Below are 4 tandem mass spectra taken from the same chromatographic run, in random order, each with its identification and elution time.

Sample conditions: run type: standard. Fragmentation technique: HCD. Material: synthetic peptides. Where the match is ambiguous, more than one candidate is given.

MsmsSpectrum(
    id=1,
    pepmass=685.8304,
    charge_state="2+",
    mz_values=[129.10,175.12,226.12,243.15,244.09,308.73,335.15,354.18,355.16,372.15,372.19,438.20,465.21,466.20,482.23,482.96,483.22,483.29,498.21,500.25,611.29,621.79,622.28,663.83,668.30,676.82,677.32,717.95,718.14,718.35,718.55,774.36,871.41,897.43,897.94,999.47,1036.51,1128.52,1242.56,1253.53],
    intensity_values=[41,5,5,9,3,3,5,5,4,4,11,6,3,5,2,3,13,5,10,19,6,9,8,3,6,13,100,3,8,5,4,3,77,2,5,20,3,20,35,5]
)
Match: KNEQPYLYC(cam)R 99%
Fragment annotation: 175.12 y1; 226.12 b2-NH3; 243.15 b2; 244.09 int. NE; 335.15 y2; 354.18 b3-H2O; 355.16 b3-NH3; 482.23 b4-H2O; 483.22 b4-NH3; 498.21 y3; 500.25 b4; 611.29 y4; 621.79 y9 2+; 676.82 p-H2O 2+; 677.32 p-NH3 2+; 774.36 y5; 871.41 y6; 999.47 y7; 1036.51 b8; 1128.52 y8; 1242.56 y9
RT (min): 22.0

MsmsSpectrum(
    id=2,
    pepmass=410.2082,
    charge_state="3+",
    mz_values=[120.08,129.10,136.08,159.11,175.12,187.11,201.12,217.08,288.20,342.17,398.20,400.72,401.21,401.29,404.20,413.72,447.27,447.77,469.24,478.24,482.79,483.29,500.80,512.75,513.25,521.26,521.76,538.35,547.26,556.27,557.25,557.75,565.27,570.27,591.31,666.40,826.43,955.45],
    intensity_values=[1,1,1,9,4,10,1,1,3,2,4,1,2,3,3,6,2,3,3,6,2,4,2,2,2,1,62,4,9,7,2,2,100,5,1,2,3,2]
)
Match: VSSEC(cam)QHLIR 99%
Fragment annotation: 159.11 a2; 175.12 y1; 187.11 b2; 217.08 int. SE; 288.20 y2; 401.29 y3; 404.20 p-H2O 3+; 413.72 y6 2+; 469.24 y7-H2O 2+; 478.24 y7 2+; 512.75 y8-H2O 2+; 513.25 y8-NH3 2+; 521.76 y8 2+; 538.35 y4; 556.27 y9-H2O 2+; 565.27 y9 2+; 666.40 y5; 826.43 y6
RT (min): 19.1

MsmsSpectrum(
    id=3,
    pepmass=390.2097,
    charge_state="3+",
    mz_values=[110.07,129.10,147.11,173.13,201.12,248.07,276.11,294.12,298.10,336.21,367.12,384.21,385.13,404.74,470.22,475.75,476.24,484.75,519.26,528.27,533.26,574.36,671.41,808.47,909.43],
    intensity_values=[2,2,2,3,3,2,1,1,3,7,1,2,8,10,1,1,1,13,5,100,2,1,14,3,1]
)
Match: ISC(cam)HPTVNLK 99%
Fragment annotation: 110.07 immonium H; 129.10 y1-H2O; 147.11 y1; 173.13 a2; 201.12 b2; 248.07 int. SC(cam); 298.10 int. C(cam)H; 336.21 y6 2+; 367.12 int. SC(cam)H-H2O; 384.21 p-H2O 3+; 385.13 int. SC(cam)H; 404.74 y7 2+; 475.75 y8-H2O 2+; 476.24 y8-NH3 2+; 484.75 y8 2+; 519.26 y9-H2O 2+; 528.27 y9 2+; 574.36 y5; 671.41 y6; 808.47 y7; 909.43 b8
RT (min): 22.0

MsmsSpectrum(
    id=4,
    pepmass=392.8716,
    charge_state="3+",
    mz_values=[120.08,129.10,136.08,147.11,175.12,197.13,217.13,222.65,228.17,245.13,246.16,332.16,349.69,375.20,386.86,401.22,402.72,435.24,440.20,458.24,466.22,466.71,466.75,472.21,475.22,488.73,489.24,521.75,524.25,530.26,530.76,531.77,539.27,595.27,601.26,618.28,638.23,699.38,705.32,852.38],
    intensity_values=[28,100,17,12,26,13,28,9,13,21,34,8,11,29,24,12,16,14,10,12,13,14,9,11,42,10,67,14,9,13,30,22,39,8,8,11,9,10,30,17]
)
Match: VKPFSENEAR 99%
Fragment annotation: 120.08 immonium F; 175.12 y1; 217.13 int. PF-CO; 228.17 b2; 245.13 int. PF; 246.16 y2; 332.16 int. PFS; 375.20 y3; 466.22 y8-H2O 2+; 466.71 y8-NH3 2+; 472.21 y4-NH3; 475.22 y8 2+; 489.24 y4; 530.26 y9-H2O 2+; 530.76 y9-NH3 2+; 539.27 y9 2+; 601.26 y5-NH3; 618.28 y5; 705.32 y6; 852.38 y7
RT (min): 18.2